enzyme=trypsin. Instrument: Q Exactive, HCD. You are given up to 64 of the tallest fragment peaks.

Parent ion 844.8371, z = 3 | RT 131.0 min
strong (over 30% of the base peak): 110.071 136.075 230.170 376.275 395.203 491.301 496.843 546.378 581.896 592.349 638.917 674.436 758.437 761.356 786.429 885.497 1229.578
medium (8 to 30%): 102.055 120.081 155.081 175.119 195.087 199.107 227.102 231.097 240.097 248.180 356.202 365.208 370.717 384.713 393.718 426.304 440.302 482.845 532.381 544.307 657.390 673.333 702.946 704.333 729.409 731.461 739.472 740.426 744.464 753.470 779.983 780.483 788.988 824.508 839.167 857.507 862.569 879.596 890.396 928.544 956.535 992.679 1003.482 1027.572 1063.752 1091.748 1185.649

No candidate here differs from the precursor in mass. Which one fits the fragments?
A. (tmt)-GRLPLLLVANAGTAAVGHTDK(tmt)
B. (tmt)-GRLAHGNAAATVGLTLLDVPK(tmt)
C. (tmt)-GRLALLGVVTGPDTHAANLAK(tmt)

Choice A ((tmt)-GRLPLLLVANAGTAAVGHTDK(tmt)).

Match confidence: near certain
Fragment ions:
110.07,H immonium
195.09,int. GH
230.17,intact tag
356.20,y4-H2O^2
365.21,y4^2
376.28,y1
384.71,y5-H2O^2
393.72,y5^2
395.20,int. VGHT
440.30,b6^2
491.30,y2
496.84,b7^2
546.38,b8^2
581.90,b9^2
592.35,y3
638.92,b10^2
674.44,b11^2
702.95,b12^2
729.41,y4
744.46,b13-H2O^2
753.47,b13^2
779.98,b14-H2O^2
780.48,b14-H2O^2 M+1
786.43,y5
788.99,b14^2
824.51,b15^2
839.17,precursor-NH3^3
862.57,b6-NH3
879.60,b6
885.50,y6
956.54,y7
992.68,b7
1027.57,y8
1063.75,a8
1091.75,b8
1185.65,y10